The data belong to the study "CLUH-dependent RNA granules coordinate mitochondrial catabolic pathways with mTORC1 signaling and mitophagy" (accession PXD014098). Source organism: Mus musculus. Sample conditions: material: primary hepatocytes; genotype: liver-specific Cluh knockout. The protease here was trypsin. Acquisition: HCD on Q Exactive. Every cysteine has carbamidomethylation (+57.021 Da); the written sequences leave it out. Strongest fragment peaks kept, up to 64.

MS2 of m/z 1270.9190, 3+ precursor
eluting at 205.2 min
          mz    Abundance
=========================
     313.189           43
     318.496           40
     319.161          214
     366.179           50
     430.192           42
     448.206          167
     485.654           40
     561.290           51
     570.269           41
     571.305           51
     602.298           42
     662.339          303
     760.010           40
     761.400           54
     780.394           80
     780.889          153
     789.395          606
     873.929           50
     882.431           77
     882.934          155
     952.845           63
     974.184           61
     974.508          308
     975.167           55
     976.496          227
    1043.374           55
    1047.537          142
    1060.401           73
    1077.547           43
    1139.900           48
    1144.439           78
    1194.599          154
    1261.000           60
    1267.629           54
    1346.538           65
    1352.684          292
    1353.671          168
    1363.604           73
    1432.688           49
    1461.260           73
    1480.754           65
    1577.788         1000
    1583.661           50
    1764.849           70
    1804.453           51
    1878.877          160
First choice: QAIDDDCNQTGQMTAGLLDWPQGTFASQVTLEGDK (90%)
Modifications: only the fixed ones
Calculated monoisotopic mass: 3809.7149 Da
Error: +5.3 ppm
Bond coverage: 16 of 34
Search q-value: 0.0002
Precursor neutral mass: 3809.735 Da
Labelled peaks: 1577.788 = y15; 789.395 = y15^2+; 662.339 = y6; 1352.684 = y13; 976.496 = y9; 319.161 = y3; 448.206 = y4; 1878.877 = y17; 882.934 = y16^2+ 13C; 1194.599 = y11; 780.889 = y15-NH3^2+; 1047.537 = y10; 780.394 = y15-H2O^2+; 1144.439 = b10-NH3; 882.431 = y16^2+; 1060.401 = b9; 1346.538 = b12; 1480.754 = y14; 1043.374 = b9-NH3; 761.400 = y7; 561.290 = y5; 873.929 = y16-NH3^2+; 313.189 = b3; 430.192 = y4-H2O; 602.298 = PQGTFA internal